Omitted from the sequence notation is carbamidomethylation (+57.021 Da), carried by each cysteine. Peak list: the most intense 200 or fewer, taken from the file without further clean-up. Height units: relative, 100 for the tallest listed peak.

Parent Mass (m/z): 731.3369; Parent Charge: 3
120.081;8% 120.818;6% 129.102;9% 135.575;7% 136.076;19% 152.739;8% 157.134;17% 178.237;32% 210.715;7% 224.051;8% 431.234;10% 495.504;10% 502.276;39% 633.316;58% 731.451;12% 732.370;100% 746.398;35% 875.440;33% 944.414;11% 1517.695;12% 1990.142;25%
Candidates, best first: {"YYGGNEYIDEIEIMAQQR": 0.90}
Chemical formula: C96H142N24O33S
Monoisotopic mass: 2190.9892 Da
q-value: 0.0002
From protein: Serine hydroxymethyltransferase (LOC113491873, A0A7E5V9B9)
Species: Trichoplusia ni
Neutral mass: 2190.989 Da
Order not fixed by the main ion series: Y1-I11, Q16-R18
Peak annotations:
136.076 → imm(Y)
431.234 → y3
502.276 → y4
633.316 → y5
746.398 → y6
875.440 → y7

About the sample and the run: Species in the dataset: Spodoptera frugiperda and Trichoplusia ni. Sample details: strain: High Five; material: cells; extract: tryptic peptides, high pH reversed-phase prefractionated; method: MaxQuant Andromeda peak list, HCD FTMS. Digestion was done with trypsin. Fragment peaks have been charge-reduced to 1+ wherever their charge could be determined.